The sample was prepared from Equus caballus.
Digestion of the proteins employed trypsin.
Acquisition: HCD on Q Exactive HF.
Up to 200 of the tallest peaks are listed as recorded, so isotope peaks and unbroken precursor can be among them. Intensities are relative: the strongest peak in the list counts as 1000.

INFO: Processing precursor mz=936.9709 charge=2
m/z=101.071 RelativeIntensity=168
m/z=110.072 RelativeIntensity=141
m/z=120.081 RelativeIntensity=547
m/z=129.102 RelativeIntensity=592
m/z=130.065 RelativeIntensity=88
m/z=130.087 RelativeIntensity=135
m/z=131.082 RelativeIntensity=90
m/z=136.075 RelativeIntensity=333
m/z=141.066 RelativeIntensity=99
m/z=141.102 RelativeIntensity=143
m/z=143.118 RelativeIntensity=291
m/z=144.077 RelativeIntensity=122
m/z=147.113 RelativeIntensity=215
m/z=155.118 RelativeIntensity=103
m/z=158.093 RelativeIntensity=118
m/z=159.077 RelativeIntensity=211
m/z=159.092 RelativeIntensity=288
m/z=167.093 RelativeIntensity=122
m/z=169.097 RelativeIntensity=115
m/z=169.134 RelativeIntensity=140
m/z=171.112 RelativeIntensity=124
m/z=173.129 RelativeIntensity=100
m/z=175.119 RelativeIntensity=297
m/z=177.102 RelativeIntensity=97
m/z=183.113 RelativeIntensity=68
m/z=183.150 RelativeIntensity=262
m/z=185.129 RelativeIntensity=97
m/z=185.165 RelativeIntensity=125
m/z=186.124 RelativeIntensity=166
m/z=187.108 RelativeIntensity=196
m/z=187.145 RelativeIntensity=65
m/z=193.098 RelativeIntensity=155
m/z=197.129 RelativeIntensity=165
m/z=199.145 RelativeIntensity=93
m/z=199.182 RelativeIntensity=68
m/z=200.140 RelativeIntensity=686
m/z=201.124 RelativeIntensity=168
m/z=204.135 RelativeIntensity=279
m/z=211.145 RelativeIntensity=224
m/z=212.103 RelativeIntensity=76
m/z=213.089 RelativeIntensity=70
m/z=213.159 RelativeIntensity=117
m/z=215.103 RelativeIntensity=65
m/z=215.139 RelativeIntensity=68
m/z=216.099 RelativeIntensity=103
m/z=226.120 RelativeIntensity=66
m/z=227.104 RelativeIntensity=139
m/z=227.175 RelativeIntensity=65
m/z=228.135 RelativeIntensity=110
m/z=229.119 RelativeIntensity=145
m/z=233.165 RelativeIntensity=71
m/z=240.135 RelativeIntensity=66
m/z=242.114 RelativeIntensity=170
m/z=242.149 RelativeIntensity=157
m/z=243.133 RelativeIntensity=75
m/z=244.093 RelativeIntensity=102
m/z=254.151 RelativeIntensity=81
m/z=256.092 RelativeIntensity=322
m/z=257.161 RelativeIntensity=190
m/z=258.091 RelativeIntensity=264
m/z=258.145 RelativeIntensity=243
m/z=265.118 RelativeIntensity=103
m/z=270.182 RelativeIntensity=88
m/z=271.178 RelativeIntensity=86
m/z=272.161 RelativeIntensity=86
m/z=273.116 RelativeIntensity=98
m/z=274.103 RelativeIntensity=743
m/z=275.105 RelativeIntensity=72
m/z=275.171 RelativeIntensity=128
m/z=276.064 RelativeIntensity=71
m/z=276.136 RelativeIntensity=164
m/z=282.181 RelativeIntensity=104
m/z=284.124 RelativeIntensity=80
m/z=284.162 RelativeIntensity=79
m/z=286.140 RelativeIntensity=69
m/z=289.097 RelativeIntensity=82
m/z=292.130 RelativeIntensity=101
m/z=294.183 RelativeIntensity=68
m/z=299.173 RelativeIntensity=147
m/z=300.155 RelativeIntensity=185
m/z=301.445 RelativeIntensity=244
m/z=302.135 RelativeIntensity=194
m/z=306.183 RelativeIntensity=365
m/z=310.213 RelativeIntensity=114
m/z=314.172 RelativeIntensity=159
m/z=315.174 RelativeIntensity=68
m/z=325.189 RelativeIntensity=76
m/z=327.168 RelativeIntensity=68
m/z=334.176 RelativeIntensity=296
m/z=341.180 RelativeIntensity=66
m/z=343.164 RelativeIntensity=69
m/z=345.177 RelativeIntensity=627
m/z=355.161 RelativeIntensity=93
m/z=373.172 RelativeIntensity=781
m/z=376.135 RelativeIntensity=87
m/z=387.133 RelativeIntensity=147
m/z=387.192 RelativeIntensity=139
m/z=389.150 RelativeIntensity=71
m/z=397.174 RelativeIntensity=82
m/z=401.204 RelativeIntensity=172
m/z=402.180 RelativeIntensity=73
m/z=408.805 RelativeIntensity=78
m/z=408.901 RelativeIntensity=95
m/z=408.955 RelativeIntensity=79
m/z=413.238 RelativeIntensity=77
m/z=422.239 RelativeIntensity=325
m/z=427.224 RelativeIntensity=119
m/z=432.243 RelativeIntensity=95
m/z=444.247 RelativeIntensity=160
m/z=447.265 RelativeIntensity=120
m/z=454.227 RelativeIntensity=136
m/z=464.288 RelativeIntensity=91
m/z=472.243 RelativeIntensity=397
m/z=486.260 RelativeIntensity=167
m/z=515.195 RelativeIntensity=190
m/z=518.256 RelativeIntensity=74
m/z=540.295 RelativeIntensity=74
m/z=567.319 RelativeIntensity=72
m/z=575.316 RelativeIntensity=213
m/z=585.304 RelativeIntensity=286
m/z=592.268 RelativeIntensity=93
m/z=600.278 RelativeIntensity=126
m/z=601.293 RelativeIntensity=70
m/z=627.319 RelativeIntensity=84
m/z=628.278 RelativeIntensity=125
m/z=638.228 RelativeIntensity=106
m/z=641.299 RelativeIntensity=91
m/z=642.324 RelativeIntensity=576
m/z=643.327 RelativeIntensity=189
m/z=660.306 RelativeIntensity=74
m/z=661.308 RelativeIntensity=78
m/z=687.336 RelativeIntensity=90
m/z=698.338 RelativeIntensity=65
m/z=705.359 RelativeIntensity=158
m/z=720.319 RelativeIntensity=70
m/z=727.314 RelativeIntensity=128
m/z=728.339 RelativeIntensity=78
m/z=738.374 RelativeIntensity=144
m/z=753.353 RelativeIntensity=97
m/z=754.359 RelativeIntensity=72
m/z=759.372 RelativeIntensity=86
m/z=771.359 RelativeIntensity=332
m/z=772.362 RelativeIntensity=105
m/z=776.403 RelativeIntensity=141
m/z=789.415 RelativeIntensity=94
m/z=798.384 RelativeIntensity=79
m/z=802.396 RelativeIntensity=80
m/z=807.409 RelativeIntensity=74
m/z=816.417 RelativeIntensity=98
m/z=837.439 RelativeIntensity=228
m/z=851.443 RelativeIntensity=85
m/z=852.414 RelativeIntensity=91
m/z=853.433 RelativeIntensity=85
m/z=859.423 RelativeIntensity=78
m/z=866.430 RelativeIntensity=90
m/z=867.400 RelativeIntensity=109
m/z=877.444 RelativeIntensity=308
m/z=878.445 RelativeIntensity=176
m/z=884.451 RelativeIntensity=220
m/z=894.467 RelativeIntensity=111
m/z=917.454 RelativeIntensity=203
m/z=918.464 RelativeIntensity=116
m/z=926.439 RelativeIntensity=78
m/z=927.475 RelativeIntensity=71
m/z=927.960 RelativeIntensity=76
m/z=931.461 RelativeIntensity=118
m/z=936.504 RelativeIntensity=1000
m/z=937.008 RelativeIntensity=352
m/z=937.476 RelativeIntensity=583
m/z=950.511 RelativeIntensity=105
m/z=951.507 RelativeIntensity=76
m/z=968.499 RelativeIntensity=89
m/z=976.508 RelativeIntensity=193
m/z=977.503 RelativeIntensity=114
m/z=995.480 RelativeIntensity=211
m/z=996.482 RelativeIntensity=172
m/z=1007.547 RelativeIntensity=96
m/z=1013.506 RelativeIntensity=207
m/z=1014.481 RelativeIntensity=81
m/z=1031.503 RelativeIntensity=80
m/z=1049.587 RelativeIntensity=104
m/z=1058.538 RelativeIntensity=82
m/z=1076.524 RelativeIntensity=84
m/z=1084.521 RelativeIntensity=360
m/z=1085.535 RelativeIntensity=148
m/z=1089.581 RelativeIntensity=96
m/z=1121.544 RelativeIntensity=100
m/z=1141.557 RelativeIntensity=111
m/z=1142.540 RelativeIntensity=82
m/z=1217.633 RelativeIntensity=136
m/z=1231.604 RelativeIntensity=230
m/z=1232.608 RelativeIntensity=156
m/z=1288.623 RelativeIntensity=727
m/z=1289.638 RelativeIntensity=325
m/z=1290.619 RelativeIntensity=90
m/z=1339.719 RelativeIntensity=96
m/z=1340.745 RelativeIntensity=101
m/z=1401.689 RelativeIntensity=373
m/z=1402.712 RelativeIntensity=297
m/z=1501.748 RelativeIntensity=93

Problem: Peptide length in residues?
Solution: It has 17 residues.

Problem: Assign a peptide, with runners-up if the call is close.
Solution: ASDVVLGFAELEGYFQK
Reliability: 99%

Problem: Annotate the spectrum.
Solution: b4 (373.17); b3 (274.10); b13 (1288.62); a4 (345.18); y1-18 (129.10); y5 (642.32); imm(F) (120.08); b5 (472.24); y12 (1401.69); y9 (1084.52); imm(Y) (136.08); y6 (771.36); y3 (422.24); b3-18 (256.09); y4 (585.30); y2-17 (258.15); b12 (1231.60); y7 (884.45); y1 (147.11); b2 (159.08); y8-18 (995.48); y8 (1013.51); int. SDV (302.14); y2-18 (257.16); y5 13C (643.33); int. LEG (300.16); int. SDVV (401.20); y8-18 13C (996.48); imm(Q) (101.07); int. GFA (276.14); a5 (444.25); int. DVV (314.17); b12 13C (1232.61); b5-18 (454.23); y1-17 (130.09); y2 (275.17); y6 13C (772.36); b2-18 (141.07); y6-18 (753.35); b8 (789.42); b4-18 (355.16); y7-18 (866.43); a2 (131.08); int. VLG (270.18); int. SDV-18 (284.12); parent-18^2 (927.96); b3 13C (275.11); b6-18 (567.32); y6-18 13C (754.36); int. DVV 13C (315.17)

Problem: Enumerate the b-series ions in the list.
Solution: b2, b3, b4, b5, b8, b12 and b13.

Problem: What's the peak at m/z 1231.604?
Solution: m/z 1231.604 represents b12, namely the first 12 residues (ASDVVLGFAELE), charge 1+.

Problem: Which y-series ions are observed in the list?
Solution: y1, y2, y3, y4, y5, y6, y7, y8, y9 and y12.